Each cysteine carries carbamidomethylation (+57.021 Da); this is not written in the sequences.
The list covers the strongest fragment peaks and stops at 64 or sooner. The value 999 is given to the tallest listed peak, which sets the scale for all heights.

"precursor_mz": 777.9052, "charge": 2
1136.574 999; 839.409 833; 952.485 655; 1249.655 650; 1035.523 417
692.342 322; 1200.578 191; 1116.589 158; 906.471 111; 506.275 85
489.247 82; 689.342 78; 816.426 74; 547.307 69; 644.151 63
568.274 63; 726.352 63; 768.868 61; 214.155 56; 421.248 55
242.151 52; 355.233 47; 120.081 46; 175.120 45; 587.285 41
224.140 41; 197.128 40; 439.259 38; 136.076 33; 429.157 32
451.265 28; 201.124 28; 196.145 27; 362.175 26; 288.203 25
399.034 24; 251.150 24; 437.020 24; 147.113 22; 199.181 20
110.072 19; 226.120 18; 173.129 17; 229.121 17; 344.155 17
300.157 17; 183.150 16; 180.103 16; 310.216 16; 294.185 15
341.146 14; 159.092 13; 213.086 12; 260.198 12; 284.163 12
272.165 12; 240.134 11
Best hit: QLITM[+15.9949]IFGEW[+31.9898]LR
Conf.: 0.90
Alternatives: none close
Modifications: oxidation on M5 and dioxidation on W10
Chemical formula: C71H111N17O20S
Error: +3.0 ppm
Order taken from the database: Q1-L2, T4-M5, G8-E9
Marked peaks: imm. F 120.081; imm. W 159.092; y1+ 175.120; a2+ 214.155; b2-H2O+ 224.140; b2+ 242.151; y2+ 288.203; b3+ 355.233; internal ITM[+15.9949] 362.175; b4-NH3+ 439.259; y3-NH3+ 489.247; y3+ 506.275; y5+ 692.342; y6+ 839.409; y7+ 952.485; y9-CH4SO+ 1136.574; y9+ 1200.578

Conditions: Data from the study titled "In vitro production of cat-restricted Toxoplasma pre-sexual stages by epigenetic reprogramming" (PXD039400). Species in the dataset: Homo sapiens and Toxoplasma gondii RH. Sample conditions: strain: RH AP2XII-1 mAID / AP2XI-2 mAID; material: infected human foreskin fibroblast cells; genotype: AP2XII-1 and AP2XI-2 conditional double knockdown (auxin-inducible degron); treatment: indole-3-acetic acid (AP2 depletion); time: 48 h; medium: DMEM with 10% fetal bovine serum. Proteins were subjected to digestion with trypsin. Run on Q Exactive HF.